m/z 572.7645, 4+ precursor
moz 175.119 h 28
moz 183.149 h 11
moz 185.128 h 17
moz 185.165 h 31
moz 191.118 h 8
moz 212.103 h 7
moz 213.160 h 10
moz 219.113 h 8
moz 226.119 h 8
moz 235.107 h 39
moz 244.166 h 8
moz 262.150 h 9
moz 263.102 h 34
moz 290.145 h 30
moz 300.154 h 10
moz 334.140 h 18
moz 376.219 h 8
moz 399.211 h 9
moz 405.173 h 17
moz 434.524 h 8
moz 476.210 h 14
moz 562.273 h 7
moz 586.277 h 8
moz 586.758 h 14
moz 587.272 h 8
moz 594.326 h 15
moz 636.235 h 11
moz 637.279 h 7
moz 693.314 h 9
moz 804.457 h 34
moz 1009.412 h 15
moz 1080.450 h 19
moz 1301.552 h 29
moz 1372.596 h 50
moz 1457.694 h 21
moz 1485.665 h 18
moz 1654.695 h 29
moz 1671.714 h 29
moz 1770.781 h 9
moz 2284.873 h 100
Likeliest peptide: ALDFAVGEYNKASNDMYHSR (confidence 0.99)
Formula: C99H146N28O33S
Calculated mass: 2287.0328 Da
Matched intensity: 27%
Bonds covered: 11 of 19
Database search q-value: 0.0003
Order not fixed by the main ion series: A1-L2, F4-A5, G7-K11, S13-D15
Ions assigned: 175.119 (y1+); 185.128 (b2+); 262.150 (y2+); 300.154 (b3+); 334.140 (internal-DFA); 399.211 (y3+); 562.273 (y4+); 693.314 (y5+); 1009.412 (y8+); 1080.450 (y9+); 1654.695 (y14-NH3+); 1671.714 (y14+); 1770.781 (y15+)

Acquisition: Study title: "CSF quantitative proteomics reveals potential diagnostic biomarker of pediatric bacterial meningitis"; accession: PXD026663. The biological source of the sample is Homo sapiens. Sample details: material: cerebrospinal fluid. Proteins were proteolysed with trypsin. The mass spectrometer was Q Exactive. Fragment m/z values are singly charged equivalents where a charge could be assigned, and as recorded otherwise.